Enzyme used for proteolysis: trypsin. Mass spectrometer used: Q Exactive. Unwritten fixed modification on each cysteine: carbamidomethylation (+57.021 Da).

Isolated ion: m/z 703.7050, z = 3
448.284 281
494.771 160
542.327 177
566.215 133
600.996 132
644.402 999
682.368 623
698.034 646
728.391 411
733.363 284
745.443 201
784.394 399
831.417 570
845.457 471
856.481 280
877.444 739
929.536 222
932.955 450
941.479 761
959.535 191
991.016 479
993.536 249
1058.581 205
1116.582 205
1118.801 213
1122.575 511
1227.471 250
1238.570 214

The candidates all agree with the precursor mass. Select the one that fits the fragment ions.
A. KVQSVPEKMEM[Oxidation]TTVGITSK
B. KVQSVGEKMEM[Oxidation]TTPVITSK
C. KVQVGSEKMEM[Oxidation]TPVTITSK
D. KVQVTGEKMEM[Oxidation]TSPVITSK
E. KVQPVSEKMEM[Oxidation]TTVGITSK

B, peptide KVQSVGEKMEM[Oxidation]TTPVITSK.

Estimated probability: 99%
Assignments:
* 644.402 = y6
* 941.479 = y17^2
* 877.444 = y16^2
* 698.034 = precursor-NH3^3
* 682.368 = y12-H2O^2
* 831.417 = b15^2
* 1122.575 = y10
* 991.016 = y18^2
* 932.955 = y17-NH3^2
* 728.391 = b7
* 784.394 = y14^2
* 733.363 = b13^2
* 448.284 = y4
* 856.481 = b8
* 993.536 = y9
* 929.536 = y9-CH4SO
* 1116.582 = b10
* 1058.581 = y10-CH4SO
* 745.443 = y7
* 542.327 = b5